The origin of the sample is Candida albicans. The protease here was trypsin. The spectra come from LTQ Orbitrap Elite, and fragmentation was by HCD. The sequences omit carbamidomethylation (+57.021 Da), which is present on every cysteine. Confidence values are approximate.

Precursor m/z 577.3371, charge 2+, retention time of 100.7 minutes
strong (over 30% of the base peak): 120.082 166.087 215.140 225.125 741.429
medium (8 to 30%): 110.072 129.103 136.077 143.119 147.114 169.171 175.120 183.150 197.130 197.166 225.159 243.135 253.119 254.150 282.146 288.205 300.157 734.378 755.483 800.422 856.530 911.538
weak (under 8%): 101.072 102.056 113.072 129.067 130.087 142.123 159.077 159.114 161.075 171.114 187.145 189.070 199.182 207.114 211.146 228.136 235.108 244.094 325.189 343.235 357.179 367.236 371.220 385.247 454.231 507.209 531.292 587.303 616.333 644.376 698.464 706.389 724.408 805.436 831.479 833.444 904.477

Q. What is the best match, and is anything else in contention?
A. ELGIPLNELR
Confidence in the match: 99%

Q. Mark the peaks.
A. [(741.43, "y6"), (225.13, "b2-H2O"), (215.14, "a2"), (300.16, "b3"), (911.54, "y8"), (175.12, "y1"), (288.21, "y2"), (243.14, "b2"), (282.15, "b3-H2O"), (371.22, "y6++"), (102.06, "a1"), (531.29, "y4"), (724.41, "y6-NH3"), (357.18, "internal-LNE"), (644.38, "y5"), (454.23, "internal-PLNE"), (325.19, "internal-PLN")]

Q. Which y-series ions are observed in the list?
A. y1, y2, y4, y5, y6 and y8.

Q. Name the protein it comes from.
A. Protein ATP11, mitochondrial (CAALFM_C701350CA, A0A1D8PQT7), residues 68 to 77.

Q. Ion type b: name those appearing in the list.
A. b2 and b3.

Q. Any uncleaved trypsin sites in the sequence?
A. None were missed.